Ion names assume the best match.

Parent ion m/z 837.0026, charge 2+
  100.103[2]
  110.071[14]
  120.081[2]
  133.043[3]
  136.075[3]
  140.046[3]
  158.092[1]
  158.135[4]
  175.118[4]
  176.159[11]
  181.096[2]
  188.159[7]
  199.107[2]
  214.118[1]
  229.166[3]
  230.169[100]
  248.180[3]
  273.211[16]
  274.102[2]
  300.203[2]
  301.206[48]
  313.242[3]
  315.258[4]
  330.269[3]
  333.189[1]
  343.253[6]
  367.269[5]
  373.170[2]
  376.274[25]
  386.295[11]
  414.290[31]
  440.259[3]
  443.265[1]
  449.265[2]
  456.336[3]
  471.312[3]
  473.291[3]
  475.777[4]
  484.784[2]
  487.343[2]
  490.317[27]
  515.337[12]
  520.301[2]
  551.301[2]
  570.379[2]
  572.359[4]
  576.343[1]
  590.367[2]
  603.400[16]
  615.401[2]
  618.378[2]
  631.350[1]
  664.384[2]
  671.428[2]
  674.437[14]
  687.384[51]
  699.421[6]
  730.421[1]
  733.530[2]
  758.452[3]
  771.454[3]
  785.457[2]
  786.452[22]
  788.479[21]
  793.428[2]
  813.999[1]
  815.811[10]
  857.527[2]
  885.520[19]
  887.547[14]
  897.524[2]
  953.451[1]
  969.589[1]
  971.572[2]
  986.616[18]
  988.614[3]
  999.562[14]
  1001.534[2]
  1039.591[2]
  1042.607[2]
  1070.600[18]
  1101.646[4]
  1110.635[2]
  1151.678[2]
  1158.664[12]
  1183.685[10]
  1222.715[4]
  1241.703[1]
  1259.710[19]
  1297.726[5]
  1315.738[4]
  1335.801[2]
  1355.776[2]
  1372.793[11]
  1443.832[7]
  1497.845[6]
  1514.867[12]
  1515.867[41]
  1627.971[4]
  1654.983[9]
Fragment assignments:
214.118: internal VN
230.169: cleaved tag
273.211: a1
274.102: internal TGD
301.206: b1
373.170: internal TGDV
376.274: y1
386.295: a2
414.290: b2
473.291: y2-17
487.343: a3
490.317: y2
515.337: b3
572.359: b4
603.400: y3
674.437: y4
687.384: b5
771.454: y5-17
786.452: b6
788.479: y5
857.527: a7
885.520: b7
887.547: y6
969.589: y7-17
971.572: a8
986.616: y7
999.562: b8
1042.607: a9
1070.600: b9
1101.646: y8
1158.664: y9
1183.685: b10
1241.703: y10-18
1259.710: y10
1297.726: b11
1355.776: y11-17
1372.793: y11
First choice: [TMT6plex]-AITGDVVNALNK[TMT6plex]
Assignment confidence: 99%
Mods: a TMT 6/10/11-plex tag on the N-terminus and a TMT 6/10/11-plex tag on K12 | Elemental formula: C68[13C]8H131N17[15N]2O22 | Matched intensity: 69% | Backbone bonds with an ion: 11 of 11 | From protein: LIM domain-containing protein (NEMVEDRAFT_v1g160257, A7RLT9)

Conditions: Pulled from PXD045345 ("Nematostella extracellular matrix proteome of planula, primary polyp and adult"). The sample is from Nematostella vectensis. The protease used was trypsin. Mass spectrometer used: Q Exactive.